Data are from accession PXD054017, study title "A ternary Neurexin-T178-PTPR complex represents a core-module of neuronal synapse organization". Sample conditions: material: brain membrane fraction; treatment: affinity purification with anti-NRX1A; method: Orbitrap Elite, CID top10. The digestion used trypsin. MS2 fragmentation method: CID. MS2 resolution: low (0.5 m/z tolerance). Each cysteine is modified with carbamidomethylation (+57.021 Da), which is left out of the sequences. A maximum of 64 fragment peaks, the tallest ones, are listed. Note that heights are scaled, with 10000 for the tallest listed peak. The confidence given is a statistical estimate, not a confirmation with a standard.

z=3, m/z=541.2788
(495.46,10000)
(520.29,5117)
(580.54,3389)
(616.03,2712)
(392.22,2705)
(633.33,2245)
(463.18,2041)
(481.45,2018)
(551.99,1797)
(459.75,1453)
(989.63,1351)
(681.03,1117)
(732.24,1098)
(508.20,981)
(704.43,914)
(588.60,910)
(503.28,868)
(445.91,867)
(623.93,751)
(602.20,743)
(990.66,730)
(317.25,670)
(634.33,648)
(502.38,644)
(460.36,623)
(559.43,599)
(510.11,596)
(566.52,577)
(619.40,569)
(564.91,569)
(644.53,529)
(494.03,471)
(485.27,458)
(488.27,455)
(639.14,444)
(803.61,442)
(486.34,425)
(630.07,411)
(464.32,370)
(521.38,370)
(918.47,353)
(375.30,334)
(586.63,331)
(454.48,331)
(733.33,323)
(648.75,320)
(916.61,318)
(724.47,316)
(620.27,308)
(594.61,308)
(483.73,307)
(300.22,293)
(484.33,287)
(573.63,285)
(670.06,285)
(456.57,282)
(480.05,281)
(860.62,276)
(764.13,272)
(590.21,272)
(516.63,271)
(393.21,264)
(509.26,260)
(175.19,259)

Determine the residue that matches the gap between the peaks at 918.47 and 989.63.
Observed difference: 71.16. Matching residue: alanine (A). Residue mass: 71.04.

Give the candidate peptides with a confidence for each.
PVGHEVIWALGAGCR, 99%

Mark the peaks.
| m/z | ion |
|---|---|
| 175.19 | y1+ |
| 392.22 | y3+ |
| 393.21 | y3+ isotope |
| 445.91 | y8++ |
| 459.75 | b8++ |
| 463.18 | y4+ |
| 464.32 | y4+ isotope |
| 495.46 | b9++ |
| 520.29 | y5+ or b5+ |
| 551.99 | y10++ or b10++ |
| 580.54 | b11++ |
| 616.03 | b12++ |
| 619.40 | b6+ |
| 620.27 | b6+ isotope |
| 633.33 | y6+ |
| 634.33 | y6+ isotope |
| 644.53 | b13++ |
| 704.43 | y7+ |
| 724.47 | b14++ |
| 918.47 | b8+ |
| 989.63 | b9+ |
| 990.66 | b9+ isotope |

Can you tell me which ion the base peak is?
The signal at m/z 495.46 is annotated b9++: the first 9 residues (PVGHEVIWA), charge 2+.

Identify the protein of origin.
F-box only protein 41 (Fbxo41, Q6NS60, Mus musculus), residues 695 to 709 (shared; other genes: 1).

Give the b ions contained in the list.
b6, b8, b9, b11, b12, b13 and b14.